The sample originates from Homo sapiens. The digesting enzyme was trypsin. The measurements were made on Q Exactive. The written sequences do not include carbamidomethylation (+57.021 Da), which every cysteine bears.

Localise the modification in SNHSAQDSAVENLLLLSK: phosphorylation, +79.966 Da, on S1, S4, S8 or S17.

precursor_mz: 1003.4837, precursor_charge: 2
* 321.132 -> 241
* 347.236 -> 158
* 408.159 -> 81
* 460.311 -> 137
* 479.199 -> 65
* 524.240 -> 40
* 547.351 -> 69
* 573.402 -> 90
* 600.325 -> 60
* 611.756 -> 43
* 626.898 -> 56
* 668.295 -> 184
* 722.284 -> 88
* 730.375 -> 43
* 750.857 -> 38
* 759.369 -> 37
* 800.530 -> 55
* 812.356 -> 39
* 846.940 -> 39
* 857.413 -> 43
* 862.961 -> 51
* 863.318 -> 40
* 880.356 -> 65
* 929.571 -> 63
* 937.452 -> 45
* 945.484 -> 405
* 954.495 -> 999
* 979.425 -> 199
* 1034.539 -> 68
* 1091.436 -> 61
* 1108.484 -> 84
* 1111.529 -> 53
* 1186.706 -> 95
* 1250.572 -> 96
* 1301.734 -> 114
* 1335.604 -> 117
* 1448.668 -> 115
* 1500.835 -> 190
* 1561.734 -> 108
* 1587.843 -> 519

Position of the modification: S1. Written out: S(ph)NHSAQDSAVENLLLLSK. y16++ at 862.961 and y15 at 1587.843 can be matched with the modification on S1, but not with it on S4. Checked against y12 at 1301.734, y14 at 1500.835 and y15 at 1587.843: S1 fits, no fit for S8. A fit to y3 at 347.236, y14 at 1500.835 and y15 at 1587.843 is obtained with S1 and not with S17.

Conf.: 0.99
Ion assignments: 321.13: b3-H3PO4 | 347.24: y3 | 408.16: b4-H3PO4 | 460.31: y4 | 479.20: b5-H3PO4 | 573.40: y5 | 611.76: b12-H3PO4++ | 668.30: b13-H3PO4++ | 722.28: b7-H3PO4 | 800.53: y7 | 862.96: y16++ | 880.36: b9-H3PO4 | 929.57: y8 | 954.50: precursor-H3PO4++ | 979.43: b10-H3PO4 | 1108.48: b11-H3PO4 | 1186.71: y11 | 1301.73: y12 | 1335.60: b13-H3PO4 | 1448.67: b14-H3PO4 | 1500.84: y14 | 1561.73: b15-H3PO4 | 1587.84: y15